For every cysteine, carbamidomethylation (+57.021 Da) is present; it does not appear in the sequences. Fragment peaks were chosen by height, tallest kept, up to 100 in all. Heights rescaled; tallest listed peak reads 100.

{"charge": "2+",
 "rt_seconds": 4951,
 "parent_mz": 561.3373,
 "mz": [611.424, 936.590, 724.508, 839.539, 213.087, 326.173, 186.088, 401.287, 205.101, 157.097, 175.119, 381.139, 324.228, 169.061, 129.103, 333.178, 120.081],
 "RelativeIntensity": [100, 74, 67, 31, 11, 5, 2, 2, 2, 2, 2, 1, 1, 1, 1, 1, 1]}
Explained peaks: 175.119 y1, 401.287 y3, 611.424 y5, 724.508 y6, 839.539 y7, 936.590 y8, 186.088 b2, 169.061 b2-17, 381.139 b4-17, 213.087 int PD, 324.228 int LPI, 326.173 int PDL
Best candidate: ANPDLPILIR (prob. 99%)
PTMs: none; Elemental formula: C51H88N14O14; Calculated mass: 1120.6604 Da; Explained intensity: 98%; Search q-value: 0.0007; Source protein: NADH dehydrogenase [ubiquinone] 1 alpha subcomplex subunit 2 (NDUFA2, O43678); Residues: 47-56; Precursor neutral mass: 1120.660 Da; Order not fixed by the main ion series: A1-N2, P6-I7

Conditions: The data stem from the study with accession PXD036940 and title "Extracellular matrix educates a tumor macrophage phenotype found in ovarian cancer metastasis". Sample organism: Homo sapiens. Sample details: clinical group: ovarian cancer metastasis; extract: ECM enrichment, urea solubilization, trypsin digest. Digestion enzyme: trypsin. Run on Q Exactive.